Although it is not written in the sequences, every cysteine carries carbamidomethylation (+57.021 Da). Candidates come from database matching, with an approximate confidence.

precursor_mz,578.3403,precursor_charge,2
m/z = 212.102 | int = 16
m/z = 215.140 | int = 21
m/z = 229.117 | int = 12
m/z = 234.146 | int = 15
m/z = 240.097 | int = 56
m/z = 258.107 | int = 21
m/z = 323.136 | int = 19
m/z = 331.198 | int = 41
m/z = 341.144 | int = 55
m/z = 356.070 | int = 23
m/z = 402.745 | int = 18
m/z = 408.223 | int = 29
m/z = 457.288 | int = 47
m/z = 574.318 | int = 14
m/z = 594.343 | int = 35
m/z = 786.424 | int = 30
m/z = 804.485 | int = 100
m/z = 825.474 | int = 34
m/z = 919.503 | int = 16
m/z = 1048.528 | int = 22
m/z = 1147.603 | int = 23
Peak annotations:
m/z 229.117: b2
m/z 234.146: y2
m/z 331.198: y3
m/z 825.474: b7
Match: VELRDIVPSK
Estimated probability: 0.90
Elemental formula: C51H90N14O16 | Monoisotopic mass: 1154.6659 Da | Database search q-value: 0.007

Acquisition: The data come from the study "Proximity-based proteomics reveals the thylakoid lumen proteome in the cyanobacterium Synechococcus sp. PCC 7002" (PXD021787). Species in the dataset: Synechococcus sp. and Picosynechococcus sp. PCC 7002. Experimental condition: strain: PCC 7002; material: cells; medium: A+ medium, 37 °C, continuous light; treatment: biotin-phenol 2.5 mM 30 min then H2O2 10 mM 1 min (APEX2 labelling); extract: streptavidin enrichment of biotinylated proteins, on-bead trypsin digest. Enzyme: trypsin. The peptides were measured on Q Exactive HF-X. Note that fragments of known charge are reported as if singly charged.